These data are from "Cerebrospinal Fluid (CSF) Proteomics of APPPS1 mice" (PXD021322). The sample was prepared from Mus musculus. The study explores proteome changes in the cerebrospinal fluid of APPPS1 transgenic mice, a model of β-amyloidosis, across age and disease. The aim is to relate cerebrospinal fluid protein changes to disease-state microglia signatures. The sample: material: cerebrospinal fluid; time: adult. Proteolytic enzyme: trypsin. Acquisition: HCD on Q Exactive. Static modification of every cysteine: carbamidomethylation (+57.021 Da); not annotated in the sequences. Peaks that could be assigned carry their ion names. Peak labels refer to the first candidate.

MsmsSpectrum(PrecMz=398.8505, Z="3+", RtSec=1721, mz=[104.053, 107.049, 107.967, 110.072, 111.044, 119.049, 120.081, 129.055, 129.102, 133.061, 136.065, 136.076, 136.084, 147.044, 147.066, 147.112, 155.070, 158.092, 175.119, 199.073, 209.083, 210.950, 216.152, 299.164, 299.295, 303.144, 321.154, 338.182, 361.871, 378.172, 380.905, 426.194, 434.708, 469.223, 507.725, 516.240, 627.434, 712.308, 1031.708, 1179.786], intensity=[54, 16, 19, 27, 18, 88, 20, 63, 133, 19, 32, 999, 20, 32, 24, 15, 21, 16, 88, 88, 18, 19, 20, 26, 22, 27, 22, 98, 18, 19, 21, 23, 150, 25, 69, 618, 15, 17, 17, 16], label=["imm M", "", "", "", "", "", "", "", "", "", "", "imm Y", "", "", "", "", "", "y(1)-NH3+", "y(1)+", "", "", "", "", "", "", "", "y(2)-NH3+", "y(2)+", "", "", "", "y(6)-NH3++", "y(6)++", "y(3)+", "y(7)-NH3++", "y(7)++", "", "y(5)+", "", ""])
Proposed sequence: YYRENMYR (prob. 0.99)
Modifications: none
Monoisotopic mass: 1193.5288 Da
Precursor mass error: +0.7 ppm
Bonds covered: 6 of 7